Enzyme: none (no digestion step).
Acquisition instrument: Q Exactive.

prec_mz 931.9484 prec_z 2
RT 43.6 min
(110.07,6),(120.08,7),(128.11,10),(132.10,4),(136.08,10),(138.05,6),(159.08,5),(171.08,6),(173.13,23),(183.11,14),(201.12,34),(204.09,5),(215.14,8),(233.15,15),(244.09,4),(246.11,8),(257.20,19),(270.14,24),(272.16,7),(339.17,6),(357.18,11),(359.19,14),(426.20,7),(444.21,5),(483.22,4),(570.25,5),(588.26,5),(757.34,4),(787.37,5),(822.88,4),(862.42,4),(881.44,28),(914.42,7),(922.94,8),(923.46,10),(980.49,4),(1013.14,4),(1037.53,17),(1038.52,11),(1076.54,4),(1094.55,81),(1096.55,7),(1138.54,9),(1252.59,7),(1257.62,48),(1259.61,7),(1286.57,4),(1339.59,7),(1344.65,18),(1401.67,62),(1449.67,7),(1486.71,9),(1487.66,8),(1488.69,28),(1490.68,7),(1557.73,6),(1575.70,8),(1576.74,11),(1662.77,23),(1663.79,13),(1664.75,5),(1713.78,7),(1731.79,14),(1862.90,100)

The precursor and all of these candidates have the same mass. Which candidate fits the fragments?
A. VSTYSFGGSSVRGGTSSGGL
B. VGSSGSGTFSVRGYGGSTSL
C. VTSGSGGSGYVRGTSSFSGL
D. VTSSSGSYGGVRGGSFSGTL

D, that is, VTSSSGSYGGVRGGSFSGTL. b and y ion matches: 2 for A, 3 for B, 4 for C and 14 for D.

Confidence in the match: near certain, 99%
Fragment annotation: immonium F (120.08), y1 (132.10), immonium Y (136.08), internal GT (159.08), a2 (173.13), b2-H2O (183.11), b2 (201.12), y2-H2O (215.14), y2 (233.15), internal SGT (246.11), b3-H2O (270.14), y3-H2O (272.16), b4-H2O (357.18), y4-H2O (359.19), b5-H2O (444.21), b7-H2O (588.26), y18-H2O++ (822.88), y9 (881.44), parent-H2O++ (922.94), y11 (1037.53), y12-H2O (1076.54), y12 (1094.55), b12 (1138.54), b14 (1252.59), y13 (1257.62), y14 (1344.65), y15 (1401.67), y16 (1488.69), y17-H2O (1557.73), y18 (1662.77), b19-H2O (1713.78), b19 (1731.79)